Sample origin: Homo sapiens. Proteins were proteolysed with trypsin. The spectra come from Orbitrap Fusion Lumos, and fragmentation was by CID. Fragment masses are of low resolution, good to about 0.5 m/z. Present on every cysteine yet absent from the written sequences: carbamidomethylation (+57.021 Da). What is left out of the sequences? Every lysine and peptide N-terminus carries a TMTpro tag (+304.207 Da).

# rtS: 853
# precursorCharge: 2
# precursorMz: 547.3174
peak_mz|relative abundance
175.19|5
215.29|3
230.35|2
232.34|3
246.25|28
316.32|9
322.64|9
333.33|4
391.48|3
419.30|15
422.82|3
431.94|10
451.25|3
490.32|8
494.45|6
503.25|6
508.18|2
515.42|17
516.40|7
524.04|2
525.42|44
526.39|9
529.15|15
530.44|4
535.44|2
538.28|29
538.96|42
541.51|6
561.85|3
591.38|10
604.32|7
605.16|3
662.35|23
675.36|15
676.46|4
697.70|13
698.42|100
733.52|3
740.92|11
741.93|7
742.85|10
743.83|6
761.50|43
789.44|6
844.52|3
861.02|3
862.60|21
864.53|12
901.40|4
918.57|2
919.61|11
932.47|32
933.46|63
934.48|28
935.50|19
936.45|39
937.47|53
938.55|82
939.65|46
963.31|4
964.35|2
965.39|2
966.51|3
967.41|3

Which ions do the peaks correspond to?
175.19: y1
215.29: y2-17
232.34: y2
316.32: y3-17
333.33: y3
419.30: b1
490.32: b2
503.25: y5
538.28: precursor-18^2
591.38: b3
604.32: y6
605.16: y6 isotope
662.35: b4
675.36: y7
676.46: y7 isotope
733.52: a5
761.50: b5
844.52: b6-18
862.60: b6
919.61: b7

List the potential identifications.
NATAVTGR [near certain, 99%]

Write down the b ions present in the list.
b1, b2, b3, b4, b5, b6 and b7.

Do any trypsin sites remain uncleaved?
None present.

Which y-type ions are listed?
y1, y2, y3, y5, y6 and y7.